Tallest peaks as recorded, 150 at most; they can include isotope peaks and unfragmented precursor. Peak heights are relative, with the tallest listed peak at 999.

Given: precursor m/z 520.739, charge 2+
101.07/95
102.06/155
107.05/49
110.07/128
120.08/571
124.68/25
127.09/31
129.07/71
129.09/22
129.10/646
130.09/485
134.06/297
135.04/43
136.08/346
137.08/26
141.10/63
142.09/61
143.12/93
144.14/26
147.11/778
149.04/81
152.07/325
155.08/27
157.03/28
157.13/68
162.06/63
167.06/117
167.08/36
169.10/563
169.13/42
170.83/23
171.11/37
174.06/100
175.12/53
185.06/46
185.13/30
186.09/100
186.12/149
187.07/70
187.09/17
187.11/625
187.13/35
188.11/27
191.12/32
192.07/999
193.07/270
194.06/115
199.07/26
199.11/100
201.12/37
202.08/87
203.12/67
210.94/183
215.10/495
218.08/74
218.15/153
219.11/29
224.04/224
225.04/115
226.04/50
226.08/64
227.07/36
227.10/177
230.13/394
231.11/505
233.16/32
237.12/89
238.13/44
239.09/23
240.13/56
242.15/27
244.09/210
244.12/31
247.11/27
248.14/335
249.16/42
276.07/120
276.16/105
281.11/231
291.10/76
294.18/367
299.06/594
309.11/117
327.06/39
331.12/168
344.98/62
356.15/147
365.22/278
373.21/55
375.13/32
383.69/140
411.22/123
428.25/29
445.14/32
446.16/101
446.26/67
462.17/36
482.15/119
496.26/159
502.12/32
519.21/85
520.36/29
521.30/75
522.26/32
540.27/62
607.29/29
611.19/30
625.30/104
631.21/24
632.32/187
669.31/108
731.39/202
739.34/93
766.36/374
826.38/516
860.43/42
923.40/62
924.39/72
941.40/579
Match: VDSNEMAFK (confidence 99%)
Mods: none | Chemical formula: C44H69N11O16S | Calculated mass: 1039.4644 Da | Matched intensity: 35% | Backbone bonds with an ion: 8 of 8 | Organism: Bacillus subtilis | Precursor neutral mass: 1039.463 Da | Cleavage: one end was not made by the enzyme | Order taken from the database: none
Matched peaks: Imm-E (102.06) | Imm-F (120.08) | y1-H2O (129.10) | y1-NH3 (130.09) | y1 (147.11) | a2 (187.11) | a2 13C (188.11) | b2 (215.10) | y2 (294.18) | int(SNE) (331.12) | y3 (365.22) | int(NEM) (375.13) | y4 (496.26) | y5-H2O (607.29) | y5 (625.30) | y6 (739.34) | y7 (826.38) | y8-H2O (923.40) | y8 (941.40)

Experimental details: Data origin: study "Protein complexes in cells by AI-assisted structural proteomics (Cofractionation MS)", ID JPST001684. Derived from Bacillus subtilis subsp. subtilis str. 168. Proteins were subjected to digestion with trypsin. Spectrometer: Q Exactive.